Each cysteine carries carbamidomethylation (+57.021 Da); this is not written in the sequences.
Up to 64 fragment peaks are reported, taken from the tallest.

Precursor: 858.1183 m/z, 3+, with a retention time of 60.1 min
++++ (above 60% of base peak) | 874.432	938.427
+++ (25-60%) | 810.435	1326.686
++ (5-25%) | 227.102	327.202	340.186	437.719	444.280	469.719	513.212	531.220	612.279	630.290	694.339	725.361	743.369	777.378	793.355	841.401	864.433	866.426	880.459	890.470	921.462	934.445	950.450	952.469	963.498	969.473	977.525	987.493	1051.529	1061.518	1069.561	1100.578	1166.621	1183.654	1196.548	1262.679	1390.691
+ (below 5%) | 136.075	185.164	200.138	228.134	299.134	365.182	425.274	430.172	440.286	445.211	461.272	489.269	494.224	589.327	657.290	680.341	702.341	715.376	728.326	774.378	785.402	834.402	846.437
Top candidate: VINIPNSMTVLPELLPM(+15.99)SIEM(+15.99)AK
Posterior probability: 90%
Molecular formula: C113H194N26O35S3
Precursor mass error: -1.2 ppm
Intensity explained: 56%
Protein: RmlD-like substrate binding domain-containing protein (PPAR00522_LOCUS10480, A0A7S0YFU6)
Position in protein: 182-204
Observed mass: 2571.333 Da
Peak labels: 874.432 y8-64; 938.427 y8; 1326.686 y12-64; 1051.529 y9; 1262.679 b12-17; 327.202 b3; 469.719 y8^2; 1390.691 y12; 694.339 y6; 340.186 int(LPE); 952.469 y17-18^2; 1069.561 b10; 777.378 y7-64; 437.719 y8-64^2; 630.290 int(PNSMTV); 531.220 int(PNSMT); 494.224 y4; 440.286 b4; 185.164 a2; 430.172 int(PNSM); 299.134 int(PNS); 200.138 y2-18; 365.182 y3; 445.211 int(LPM(+15.99)S)

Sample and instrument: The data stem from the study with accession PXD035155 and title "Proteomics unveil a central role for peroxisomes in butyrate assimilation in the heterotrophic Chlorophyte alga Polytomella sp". Source organism: Polytomella sp. SAG 198.80. Conditions of this sample: strain: SAG 198.80; material: cells; medium: HBP medium with butyrate (1 gC/L); time: exponential growth phase. Digest: trypsin. Measurements were performed with Q Exactive HF as the instrument.